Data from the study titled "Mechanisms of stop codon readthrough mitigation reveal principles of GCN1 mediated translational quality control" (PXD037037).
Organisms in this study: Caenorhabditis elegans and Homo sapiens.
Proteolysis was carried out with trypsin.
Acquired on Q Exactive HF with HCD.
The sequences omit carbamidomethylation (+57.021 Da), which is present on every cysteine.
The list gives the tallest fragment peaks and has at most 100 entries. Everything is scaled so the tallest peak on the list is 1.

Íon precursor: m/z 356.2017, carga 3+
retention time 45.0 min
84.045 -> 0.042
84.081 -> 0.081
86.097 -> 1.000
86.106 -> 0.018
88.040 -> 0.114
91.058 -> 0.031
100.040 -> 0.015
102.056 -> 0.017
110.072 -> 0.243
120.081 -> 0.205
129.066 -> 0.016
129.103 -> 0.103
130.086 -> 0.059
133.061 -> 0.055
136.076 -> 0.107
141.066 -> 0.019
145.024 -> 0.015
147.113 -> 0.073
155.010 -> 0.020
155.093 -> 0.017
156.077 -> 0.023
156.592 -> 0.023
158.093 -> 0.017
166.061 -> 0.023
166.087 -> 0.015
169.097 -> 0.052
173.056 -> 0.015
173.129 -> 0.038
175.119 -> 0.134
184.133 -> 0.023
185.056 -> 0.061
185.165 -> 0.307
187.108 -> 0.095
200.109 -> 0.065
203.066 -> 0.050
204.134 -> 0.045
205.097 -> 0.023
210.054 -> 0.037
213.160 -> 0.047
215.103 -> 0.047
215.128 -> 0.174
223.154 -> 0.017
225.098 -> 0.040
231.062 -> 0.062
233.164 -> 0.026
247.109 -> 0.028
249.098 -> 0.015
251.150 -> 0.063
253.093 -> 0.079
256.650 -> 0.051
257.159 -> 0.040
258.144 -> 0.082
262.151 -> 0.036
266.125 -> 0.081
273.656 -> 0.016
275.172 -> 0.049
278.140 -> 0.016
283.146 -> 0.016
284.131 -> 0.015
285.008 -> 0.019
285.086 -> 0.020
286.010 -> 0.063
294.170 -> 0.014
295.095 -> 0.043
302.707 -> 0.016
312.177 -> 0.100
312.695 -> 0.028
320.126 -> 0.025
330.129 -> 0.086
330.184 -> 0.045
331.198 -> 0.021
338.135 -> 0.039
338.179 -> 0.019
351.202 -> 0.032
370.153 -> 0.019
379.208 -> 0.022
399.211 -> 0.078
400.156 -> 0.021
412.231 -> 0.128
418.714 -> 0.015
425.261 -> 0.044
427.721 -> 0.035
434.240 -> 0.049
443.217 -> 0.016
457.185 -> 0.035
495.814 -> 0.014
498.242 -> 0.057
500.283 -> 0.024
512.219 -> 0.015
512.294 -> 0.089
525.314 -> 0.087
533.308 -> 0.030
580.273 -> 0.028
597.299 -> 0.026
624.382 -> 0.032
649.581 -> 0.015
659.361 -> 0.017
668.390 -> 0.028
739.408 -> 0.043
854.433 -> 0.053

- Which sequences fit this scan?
  LVDDVIHQK
Confidence: almost certain, 99%

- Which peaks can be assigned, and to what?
  86.10 imm L/I, 185.17 a2, 110.07 imm H, 412.23 y3, 88.04 imm D, 129.10 y1-H2O, 525.31 y4, 330.13 internal-VDD, 258.14 y2-NH3, 84.08 imm K-NH3, 147.11 y1, 130.09 y1-NH3, 854.43 y7, 275.17 y2, 213.16 b2, 739.41 y6, 84.05 imm Q-NH3, 257.16 y2-H2O, 427.72 y7(2+), 624.38 y5, 312.70 y5(2+), 379.21 internal-IHQ, 443.22 b4, 418.71 y7-H2O(2+)

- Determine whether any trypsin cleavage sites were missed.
  No missed sites.

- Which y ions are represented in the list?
  y1, y2, y3, y4, y5, y6 and y7.

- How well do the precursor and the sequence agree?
  A theoretical m/z of 356.2012 puts the error at +1.3 ppm.

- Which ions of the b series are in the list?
  b2 and b4.